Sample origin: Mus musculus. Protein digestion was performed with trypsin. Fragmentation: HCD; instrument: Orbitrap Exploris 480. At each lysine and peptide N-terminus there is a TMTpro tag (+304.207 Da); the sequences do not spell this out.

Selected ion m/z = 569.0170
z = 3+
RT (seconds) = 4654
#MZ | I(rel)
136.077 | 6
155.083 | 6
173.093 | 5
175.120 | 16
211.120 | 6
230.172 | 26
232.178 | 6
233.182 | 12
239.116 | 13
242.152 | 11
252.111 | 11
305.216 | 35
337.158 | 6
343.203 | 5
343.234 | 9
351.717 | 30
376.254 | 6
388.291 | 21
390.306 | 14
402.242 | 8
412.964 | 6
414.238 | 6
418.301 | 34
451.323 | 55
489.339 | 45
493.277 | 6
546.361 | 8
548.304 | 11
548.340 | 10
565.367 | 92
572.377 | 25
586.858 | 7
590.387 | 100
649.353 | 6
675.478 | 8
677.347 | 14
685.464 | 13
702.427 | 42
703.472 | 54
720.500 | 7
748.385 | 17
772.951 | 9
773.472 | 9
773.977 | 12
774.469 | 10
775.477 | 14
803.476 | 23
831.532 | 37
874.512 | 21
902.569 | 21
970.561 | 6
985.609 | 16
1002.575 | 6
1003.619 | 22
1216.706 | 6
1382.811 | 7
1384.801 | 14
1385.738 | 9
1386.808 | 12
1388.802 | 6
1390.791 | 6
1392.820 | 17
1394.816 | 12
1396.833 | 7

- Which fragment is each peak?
  m/z 451.323: y1 +K
m/z 565.367: y2 +N
m/z 702.427: y3 +H
m/z 351.717: y3++
m/z 803.476: y4 +T
m/z 402.242: y4++
m/z 874.512: y5 +A
m/z 1002.575: y6 +Q
m/z 1216.706: y8 +TL
m/z 418.301: b1 +L
m/z 489.339: b2 +A
m/z 590.387: b3 +T
m/z 703.472: b4 +L
m/z 831.532: b5 +Q
m/z 902.569: b6 +A
m/z 1003.619: b7 +T
m/z 548.340: y2-NH3
m/z 343.203: y3-NH3++
m/z 493.277: y6-NH3++
m/z 572.377: b3-H2O
m/z 685.464: b4-H2O
m/z 985.609: b7-H2O
m/z 390.306: a1
m/z 675.478: a4
m/z 155.083: int. AT-H2O
m/z 173.093: int. AT
m/z 211.120: int. TH-CO
m/z 239.116: int. TH
m/z 242.152: int. LQ
m/z 252.111: int. HN
m/z 414.238: int. ATLQ
m/z 305.216: whole tag

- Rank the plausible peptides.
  {"LATLQATHNK": 0.99}

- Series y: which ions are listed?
  y1, y2, y3, y4, y5, y6 and y8.

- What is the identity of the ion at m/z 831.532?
  mz=831.532; ion=b5; description=the first 5 residues (LATLQ), charge 1+